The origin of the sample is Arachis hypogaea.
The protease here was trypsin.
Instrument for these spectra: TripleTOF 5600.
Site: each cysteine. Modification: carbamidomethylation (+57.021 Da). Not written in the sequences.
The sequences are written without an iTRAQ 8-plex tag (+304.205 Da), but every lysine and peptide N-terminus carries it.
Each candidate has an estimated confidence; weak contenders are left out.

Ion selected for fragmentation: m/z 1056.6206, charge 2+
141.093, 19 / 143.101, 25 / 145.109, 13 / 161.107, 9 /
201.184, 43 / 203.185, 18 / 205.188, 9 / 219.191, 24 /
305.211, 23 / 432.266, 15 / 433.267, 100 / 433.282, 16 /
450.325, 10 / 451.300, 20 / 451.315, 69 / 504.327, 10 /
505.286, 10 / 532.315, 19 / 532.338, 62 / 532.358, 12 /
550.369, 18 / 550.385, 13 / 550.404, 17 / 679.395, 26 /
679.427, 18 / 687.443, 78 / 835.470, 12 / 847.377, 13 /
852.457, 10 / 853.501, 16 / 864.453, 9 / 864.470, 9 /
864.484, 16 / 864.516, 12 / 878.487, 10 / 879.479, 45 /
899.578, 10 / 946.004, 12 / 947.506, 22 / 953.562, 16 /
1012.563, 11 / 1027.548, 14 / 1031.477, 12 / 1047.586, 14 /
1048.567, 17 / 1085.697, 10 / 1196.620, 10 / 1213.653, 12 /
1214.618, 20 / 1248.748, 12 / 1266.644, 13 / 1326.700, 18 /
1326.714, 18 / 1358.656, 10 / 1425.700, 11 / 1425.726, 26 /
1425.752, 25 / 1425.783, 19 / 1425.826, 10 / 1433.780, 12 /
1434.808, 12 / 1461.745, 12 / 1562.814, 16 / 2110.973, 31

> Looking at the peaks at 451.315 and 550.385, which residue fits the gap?
The observed gap, 99.070, agrees with the residue mass of valine (V), 99.068.

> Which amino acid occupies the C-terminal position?
Lysine, symbol K.

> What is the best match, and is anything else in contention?
QVFGQYGELVHVK
Match confidence: 99%

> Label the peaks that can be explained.
intact tag = 305.21, b(1)+ = 433.27, y(1)+ = 451.32, b(2)+ = 532.34, y(2)+ = 550.39, b(3)+ = 679.40, y(3)+ = 687.44, b(5)+ = 864.48, b(6)+ = 1027.55, p-H2O++ = 1047.59, y(8)+ = 1248.75, b(9)+ = 1326.70, b(10)+ = 1425.78, y(10)+ = 1433.78, b(11)+ = 1562.81

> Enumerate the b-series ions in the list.
b1, b2, b3, b5, b6, b9, b10 and b11.

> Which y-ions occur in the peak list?
y1, y2, y3, y8 and y10.